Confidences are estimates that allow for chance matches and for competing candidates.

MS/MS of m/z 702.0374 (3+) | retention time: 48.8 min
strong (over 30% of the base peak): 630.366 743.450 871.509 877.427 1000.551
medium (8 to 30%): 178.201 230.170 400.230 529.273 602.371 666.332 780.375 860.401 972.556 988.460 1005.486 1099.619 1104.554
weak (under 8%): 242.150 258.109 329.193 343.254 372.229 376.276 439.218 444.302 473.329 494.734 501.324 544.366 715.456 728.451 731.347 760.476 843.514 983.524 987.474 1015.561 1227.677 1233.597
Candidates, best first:
  [+229.1629]-LTGELQEVQPNHEAGPR (very high)
Calculated mass: 2103.0912 Da
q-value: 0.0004
From protein: Golgi integral membrane protein 4 (Golim4, Q8BXA1)
Location: 248-264
Observed mass: 2103.090 Da
Order not shown by the fragments: G15-R17
Explained peaks:
m/z 877.427: y8
m/z 630.366: b4
m/z 1000.551: b7
m/z 743.450: b5
m/z 871.509: b6
m/z 1005.486: y9
m/z 988.460: y9-NH3
m/z 400.230: y4
m/z 1104.554: y10
m/z 666.332: y6
m/z 602.371: a4
m/z 1099.619: b8
m/z 529.273: y5
m/z 780.375: y7
m/z 230.170: whole tag
m/z 972.556: a7
m/z 860.401: y8-NH3
m/z 1233.597: y11
m/z 501.324: b3
m/z 715.456: a5
m/z 494.734: y9-NH3++
m/z 343.254: b1
m/z 439.218: y8++
m/z 444.302: b2
m/z 258.109: int QE
m/z 1227.677: b9
m/z 242.150: int LQ
m/z 983.524: b7-NH3
m/z 329.193: y3
m/z 843.514: a6
m/z 473.329: a3
m/z 987.474: y9-H2O

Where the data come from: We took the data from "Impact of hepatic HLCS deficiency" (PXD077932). The sample was sourced from Mus musculus. Sample conditions: run type: fraction series; material: liver; genotype: Hlcs floxed; time: 24 h fasted; tmt mix: eGFP-injected control and iCre-injected Hlcs liver knockout; fraction: 19. The digesting enzyme was trypsin. MS/MS on Orbitrap Fusion Lumos, fragmentation by HCD.